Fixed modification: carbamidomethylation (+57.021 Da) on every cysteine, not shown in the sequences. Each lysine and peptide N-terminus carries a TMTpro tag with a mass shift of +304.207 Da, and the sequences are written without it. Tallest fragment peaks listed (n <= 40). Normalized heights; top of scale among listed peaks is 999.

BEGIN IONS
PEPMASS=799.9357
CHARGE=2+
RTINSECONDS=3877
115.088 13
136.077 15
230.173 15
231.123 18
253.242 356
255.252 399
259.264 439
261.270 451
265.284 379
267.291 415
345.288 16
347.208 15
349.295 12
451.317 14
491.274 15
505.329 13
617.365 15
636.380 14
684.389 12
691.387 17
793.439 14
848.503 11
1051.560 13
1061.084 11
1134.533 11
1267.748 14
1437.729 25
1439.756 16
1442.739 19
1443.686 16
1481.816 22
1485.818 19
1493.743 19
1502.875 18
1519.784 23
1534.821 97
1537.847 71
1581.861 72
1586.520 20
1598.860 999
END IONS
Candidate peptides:
1. TVEGPCEAK (very low)
Peak identities: precursor+ at 1598.86 | b4+ at 691.39 | y1+ at 451.32 | b2+ at 505.33

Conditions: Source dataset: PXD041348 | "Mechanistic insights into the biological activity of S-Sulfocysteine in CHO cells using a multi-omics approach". Species: Cricetulus griseus. Conditions of this sample: run type: fraction series; strain: CHO-K1 GS; material: cells; extract: tryptic peptides, high pH reversed-phase fraction; fraction: fraction 2. The peptides come from proteins digested with trypsin. Spectra were acquired on timsTOF Pro.